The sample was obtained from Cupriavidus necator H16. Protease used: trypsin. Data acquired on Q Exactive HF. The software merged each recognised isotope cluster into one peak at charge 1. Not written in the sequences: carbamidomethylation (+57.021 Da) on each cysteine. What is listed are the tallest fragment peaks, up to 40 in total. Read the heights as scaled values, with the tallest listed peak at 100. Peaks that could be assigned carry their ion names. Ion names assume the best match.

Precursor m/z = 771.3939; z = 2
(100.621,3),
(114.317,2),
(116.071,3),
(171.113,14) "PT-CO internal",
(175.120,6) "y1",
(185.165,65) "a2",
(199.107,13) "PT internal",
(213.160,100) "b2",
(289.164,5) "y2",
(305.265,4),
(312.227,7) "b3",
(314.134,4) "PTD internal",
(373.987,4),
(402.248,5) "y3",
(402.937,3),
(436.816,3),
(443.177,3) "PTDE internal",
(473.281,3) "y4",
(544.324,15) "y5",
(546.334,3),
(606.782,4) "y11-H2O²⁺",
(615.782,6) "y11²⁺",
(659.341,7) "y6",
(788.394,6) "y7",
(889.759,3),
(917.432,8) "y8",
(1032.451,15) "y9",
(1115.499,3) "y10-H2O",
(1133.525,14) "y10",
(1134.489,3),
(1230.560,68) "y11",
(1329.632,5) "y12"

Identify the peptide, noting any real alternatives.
{"IVVPTDEEDAAINR": "99%"}

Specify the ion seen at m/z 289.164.
The signal at m/z 289.164 is annotated y2: the last 2 residues (NR), charge 1+.